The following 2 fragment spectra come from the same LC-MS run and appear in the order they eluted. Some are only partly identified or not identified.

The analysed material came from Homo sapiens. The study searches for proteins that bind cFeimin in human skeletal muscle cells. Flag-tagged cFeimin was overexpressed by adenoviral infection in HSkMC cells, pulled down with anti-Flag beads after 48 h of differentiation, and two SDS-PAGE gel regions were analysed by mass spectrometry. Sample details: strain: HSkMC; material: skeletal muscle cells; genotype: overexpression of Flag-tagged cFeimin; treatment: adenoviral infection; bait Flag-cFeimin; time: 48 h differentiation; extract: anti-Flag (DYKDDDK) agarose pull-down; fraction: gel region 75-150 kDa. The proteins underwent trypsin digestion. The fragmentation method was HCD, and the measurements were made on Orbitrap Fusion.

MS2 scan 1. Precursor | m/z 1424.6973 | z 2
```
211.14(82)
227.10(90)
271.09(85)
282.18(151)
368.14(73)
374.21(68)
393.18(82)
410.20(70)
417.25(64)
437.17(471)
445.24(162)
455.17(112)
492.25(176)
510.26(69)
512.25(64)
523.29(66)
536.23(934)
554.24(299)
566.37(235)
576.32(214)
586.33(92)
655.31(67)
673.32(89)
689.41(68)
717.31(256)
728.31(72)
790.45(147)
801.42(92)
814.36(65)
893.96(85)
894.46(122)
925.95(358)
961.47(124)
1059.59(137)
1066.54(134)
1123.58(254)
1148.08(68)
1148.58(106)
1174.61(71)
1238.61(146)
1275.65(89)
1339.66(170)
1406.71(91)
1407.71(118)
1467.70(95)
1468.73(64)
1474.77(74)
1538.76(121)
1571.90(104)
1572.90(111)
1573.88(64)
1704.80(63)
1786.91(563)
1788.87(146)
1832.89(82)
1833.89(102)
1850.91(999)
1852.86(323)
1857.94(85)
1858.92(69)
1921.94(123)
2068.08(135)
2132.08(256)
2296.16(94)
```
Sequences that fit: no reliable match

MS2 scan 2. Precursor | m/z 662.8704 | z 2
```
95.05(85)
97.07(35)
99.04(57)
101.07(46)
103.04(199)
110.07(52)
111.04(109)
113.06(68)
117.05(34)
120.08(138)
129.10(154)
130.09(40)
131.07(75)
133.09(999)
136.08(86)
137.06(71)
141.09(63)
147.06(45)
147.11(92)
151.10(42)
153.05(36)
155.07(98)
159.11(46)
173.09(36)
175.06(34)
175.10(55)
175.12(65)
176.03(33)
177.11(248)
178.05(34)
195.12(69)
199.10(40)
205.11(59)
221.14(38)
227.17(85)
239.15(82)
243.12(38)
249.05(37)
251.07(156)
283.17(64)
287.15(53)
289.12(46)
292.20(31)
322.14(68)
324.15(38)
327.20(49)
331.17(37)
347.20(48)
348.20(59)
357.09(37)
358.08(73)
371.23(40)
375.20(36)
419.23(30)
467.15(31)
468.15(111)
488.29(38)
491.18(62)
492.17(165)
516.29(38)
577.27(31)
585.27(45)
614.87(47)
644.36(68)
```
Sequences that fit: unidentified